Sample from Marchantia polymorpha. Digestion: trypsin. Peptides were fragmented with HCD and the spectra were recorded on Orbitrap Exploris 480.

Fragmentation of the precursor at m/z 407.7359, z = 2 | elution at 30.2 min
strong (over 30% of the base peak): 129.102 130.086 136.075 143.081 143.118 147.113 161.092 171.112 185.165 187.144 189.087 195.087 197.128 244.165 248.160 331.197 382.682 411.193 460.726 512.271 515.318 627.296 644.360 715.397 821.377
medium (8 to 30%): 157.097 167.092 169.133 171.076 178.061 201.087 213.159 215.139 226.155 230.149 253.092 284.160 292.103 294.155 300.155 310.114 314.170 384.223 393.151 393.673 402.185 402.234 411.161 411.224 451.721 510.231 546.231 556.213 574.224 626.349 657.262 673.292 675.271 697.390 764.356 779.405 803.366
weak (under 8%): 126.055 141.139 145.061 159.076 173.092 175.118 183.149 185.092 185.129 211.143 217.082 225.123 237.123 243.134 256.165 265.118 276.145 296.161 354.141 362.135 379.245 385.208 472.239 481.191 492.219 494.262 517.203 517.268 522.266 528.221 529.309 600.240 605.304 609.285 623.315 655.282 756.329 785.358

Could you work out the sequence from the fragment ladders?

The precursor m/z of 407.7359 at charge 2+ translates to a neutral mass of 813.457 Da.

Start at 19.018 (water plus a proton) and follow the y series from the C-terminus:
y1 147.113: +128.095 = K
y2 244.165: +97.052 = P
y3 331.197: +87.032 = S
y4 402.234: +71.037 = A
y5 515.318: +113.084 = L/I
y6 644.360: +129.042 = E
y7 715.397: +71.037 = A
Intact peptide (MH+) less the final y ion: 99.07 = V

For the b series, read from the N-terminus and start from a proton (1.007):
b2 171.112: +170.105 = a gap that could be A + V, or G + L/I
b3 300.155: +129.043 = E

Calculated mass 813.460 Da; matched peptide VAELASPK. Telling L from I takes more than these masses.

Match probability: 99%
Interpreted peaks:
129.102 → y1-H2O
130.086 → y1-NH3
143.118 → a2
147.113 → y1
171.112 → b2
226.155 → y2-H2O
244.165 → y2
300.155 → b3
314.170 → y3-NH3
331.197 → y3
384.223 → y4-H2O
385.208 → y4-NH3
402.234 → y4
515.318 → y5
626.349 → y6-H2O
644.360 → y6
697.390 → y7-H2O
715.397 → y7